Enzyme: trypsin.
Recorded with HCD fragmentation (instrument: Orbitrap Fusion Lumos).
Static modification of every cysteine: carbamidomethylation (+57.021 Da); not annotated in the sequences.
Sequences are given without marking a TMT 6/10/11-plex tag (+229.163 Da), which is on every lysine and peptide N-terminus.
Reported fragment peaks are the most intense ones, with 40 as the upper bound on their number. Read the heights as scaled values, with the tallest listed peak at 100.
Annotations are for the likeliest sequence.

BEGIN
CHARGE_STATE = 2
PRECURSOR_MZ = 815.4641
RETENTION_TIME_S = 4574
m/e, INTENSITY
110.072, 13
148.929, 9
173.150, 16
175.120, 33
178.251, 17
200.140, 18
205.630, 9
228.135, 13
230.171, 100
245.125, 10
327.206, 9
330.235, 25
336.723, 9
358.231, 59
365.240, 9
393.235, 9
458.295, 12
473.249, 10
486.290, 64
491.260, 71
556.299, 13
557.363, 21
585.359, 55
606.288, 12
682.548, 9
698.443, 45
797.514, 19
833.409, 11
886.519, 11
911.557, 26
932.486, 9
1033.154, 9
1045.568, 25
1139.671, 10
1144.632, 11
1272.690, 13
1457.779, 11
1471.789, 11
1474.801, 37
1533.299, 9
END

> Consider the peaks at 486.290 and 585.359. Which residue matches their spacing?
Between the peaks lies a gap of 99.069, matching valine (V), for which the residue mass is 99.068.

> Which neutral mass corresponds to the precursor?
The value is 1628.914 Da, the product of (m/z − 1.00728) and 2.

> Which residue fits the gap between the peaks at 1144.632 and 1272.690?
That is a gap of 128.058, so it matches glutamine (Q) (residue mass 128.059).

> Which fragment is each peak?
175.120 [y1], 200.140 [QV-CO internal], 228.135 [QV internal], 230.171 [whole tag], 245.125 [y2-NH3], 327.206 [LVN internal], 330.235 [a1], 358.231 [b1], 458.295 [a2], 473.249 [y4-H2O], 486.290 [b2], 491.260 [y4], 557.363 [a3], 585.359 [b3], 606.288 [y5], 698.443 [b4], 797.514 [b5], 833.409 [y7], 911.557 [b6], 932.486 [y8], 1045.568 [y9], 1139.671 [b8], 1144.632 [y10], 1272.690 [y11]

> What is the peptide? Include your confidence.
1. QQVLVNIDQTSR 0.99

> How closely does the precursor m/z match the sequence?
The computed m/z is 815.4597; the error is therefore +5.4 ppm.

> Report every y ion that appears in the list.
y1, y4, y5, y7, y8, y9, y10 and y11.